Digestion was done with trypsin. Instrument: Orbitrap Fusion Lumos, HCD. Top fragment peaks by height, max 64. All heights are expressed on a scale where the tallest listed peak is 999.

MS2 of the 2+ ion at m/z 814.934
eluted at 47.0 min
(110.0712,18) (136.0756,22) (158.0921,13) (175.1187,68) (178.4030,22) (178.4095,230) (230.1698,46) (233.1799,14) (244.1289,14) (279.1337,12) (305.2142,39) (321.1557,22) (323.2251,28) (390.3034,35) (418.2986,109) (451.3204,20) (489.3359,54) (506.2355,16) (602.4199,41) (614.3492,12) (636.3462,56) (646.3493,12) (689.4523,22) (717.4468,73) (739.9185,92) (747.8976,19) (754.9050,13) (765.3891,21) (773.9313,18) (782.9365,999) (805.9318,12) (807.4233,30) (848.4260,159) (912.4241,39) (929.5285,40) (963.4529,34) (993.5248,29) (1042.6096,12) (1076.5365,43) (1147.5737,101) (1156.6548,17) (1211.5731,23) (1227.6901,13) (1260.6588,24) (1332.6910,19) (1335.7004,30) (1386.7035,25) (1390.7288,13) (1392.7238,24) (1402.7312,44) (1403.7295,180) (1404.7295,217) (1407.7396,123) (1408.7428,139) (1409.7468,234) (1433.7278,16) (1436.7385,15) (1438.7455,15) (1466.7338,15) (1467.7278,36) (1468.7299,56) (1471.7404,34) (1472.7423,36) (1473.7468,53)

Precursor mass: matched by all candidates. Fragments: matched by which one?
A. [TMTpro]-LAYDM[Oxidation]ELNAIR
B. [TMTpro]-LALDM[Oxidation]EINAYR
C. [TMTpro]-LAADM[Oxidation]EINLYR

Choice B, [TMTpro]-LALDM[Oxidation]EINAYR. How many b and y ions match? 4 for A, 10 for B and 5 for C.

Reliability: almost certain, 99%
Fragment ions: 175.12 = y1; 636.35 = y5; 765.39 = y6; 912.42 = y7; 1211.57 = y10; 418.30 = b1; 489.34 = b2; 602.42 = b3; 717.45 = b4; 993.52 = b6; 158.09 = y1-NH3; 321.16 = y2-NH3; 506.24 = y4-NH3; 848.43 = y7-CH4SO; 963.45 = y8-CH4SO; 1076.54 = y9-CH4SO; 1147.57 = y10-CH4SO; 929.53 = b6-CH4SO; 1042.61 = b7-CH4SO; 1156.65 = b8-CH4SO; 1227.69 = b9-CH4SO; 1436.74 = b10-H2O; 390.30 = a1; 689.45 = a4; 782.94 = prec-CH4SO²⁺; 805.93 = prec-H2O²⁺; 136.08 = imm. Y; 305.21 = cleaved tag